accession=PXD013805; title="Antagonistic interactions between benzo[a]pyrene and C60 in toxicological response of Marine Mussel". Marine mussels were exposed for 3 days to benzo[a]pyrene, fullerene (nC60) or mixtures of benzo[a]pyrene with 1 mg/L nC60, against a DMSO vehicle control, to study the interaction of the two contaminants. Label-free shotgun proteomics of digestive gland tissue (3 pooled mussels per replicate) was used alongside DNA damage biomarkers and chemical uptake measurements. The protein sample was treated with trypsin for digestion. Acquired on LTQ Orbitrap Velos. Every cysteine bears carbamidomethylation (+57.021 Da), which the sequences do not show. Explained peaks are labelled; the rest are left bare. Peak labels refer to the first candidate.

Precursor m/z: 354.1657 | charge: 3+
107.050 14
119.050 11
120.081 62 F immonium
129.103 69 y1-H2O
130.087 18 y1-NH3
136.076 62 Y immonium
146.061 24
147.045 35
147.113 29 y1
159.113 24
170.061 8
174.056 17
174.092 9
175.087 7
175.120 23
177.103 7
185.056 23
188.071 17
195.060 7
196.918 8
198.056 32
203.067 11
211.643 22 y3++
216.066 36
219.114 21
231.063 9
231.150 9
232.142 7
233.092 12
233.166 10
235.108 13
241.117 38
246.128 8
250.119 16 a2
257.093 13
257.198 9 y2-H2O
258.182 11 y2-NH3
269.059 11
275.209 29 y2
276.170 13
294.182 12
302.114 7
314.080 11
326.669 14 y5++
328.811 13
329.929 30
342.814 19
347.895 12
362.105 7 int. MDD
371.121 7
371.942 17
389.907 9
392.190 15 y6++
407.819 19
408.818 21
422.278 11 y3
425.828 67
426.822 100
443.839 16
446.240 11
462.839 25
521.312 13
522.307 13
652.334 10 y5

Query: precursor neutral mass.
Taking the proton mass 1.00728 off the m/z and then multiplying by 3 gives 1059.475 Da.

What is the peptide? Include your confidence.
NYMDDFKK (prob. 0.98)

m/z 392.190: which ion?
That peak, m/z 392.190, is y6++: the last 6 residues (MDDFKK), charge 2+.